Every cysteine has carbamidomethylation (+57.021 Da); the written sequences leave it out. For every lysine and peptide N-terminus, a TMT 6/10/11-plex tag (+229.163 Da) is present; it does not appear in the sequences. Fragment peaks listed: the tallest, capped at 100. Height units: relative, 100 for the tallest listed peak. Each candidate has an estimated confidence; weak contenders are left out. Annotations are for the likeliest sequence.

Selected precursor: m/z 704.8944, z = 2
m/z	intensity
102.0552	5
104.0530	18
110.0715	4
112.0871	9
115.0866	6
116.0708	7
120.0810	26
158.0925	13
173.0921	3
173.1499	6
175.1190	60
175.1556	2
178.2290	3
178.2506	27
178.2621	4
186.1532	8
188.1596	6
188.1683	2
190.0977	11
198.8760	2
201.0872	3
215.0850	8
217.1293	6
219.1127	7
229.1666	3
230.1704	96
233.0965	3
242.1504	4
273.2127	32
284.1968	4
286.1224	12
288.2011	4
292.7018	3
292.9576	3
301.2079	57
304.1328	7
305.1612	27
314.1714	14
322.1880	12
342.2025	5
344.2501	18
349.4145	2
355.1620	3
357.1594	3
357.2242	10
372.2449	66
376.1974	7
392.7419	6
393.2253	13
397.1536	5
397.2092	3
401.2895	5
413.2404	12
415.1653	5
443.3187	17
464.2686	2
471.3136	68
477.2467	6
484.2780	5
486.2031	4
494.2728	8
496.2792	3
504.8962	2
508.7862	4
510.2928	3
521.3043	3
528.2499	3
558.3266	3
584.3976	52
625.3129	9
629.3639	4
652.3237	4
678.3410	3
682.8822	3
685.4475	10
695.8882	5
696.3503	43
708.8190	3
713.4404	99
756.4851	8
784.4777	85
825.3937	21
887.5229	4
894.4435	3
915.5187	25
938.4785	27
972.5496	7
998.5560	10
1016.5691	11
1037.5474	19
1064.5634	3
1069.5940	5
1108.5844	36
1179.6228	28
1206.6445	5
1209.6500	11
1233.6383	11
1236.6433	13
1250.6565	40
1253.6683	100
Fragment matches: y1 +R = 175.12; y2 +F = 322.19; y3 +A = 393.23; y4 +T = 494.27; y5 +M = 625.31; y6 +A = 696.35; y7 +E = 825.39; y8 +L = 938.48; y9 +V = 1037.55; y10 +A = 1108.58; b1 +A = 301.21; b2 +A = 372.24; b3 +V = 471.31; b4 +L = 584.40; b5 +E = 713.44; b6 +A = 784.48; b7 +M = 915.52; b8 +T = 1016.57; y1-NH3 = 158.09; y2-NH3 = 305.16; y3-NH3 = 376.20; y4-NH3 = 477.25; y6-H2O = 678.34; b8-H2O = 998.56; b9-H2O = 1069.59; a1 = 273.21; a2 = 344.25; a3 = 443.32; a5 = 685.45; a6 = 756.49; a7 = 887.52; parent-H2O^2 = 695.89; internal-TA = 173.09; internal-EA = 201.09; internal-MT-H2O = 215.09; internal-AF = 219.11; internal-MT = 233.10; internal-AVL = 284.20; internal-AMT-H2O = 286.12; internal-AMT = 304.13; internal-LEA = 314.17; internal-VLE = 342.20; internal-AVLE = 413.24; imm(E) = 102.06; imm(M) = 104.05; imm(R-NH3) = 112.09; imm(F) = 120.08; cleaved tag = 230.17
Candidate sequences:
1. AAVLEAMTAFR	99%
Formula: C60[13C]4H106N15[15N]O17S
Monoisotopic mass: 1407.7747 Da
Cleavages seen: 10 of 10
Protein: Delta-aminolevulinic acid dehydratase (ALAD, P13716)
Species: Homo sapiens
Measured neutral mass: 1407.774 Da

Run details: Taxonomy: Homo sapiens. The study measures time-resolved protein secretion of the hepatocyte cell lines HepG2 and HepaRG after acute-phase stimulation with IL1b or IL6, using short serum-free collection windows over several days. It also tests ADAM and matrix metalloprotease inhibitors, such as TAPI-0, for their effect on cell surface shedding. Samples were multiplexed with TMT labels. Secretomes dried, processed by SP3, digested with trypsin/LysC, TMT-labelled, pooled, high-pH reversed-phase fractionated into 8 fractions; nanoLC C18 50 cm, DDA on Q Exactive Plus or Orbitrap Fusion Lumos. Sample details: material: secretome (cell culture supernatant). Digestion: trypsin.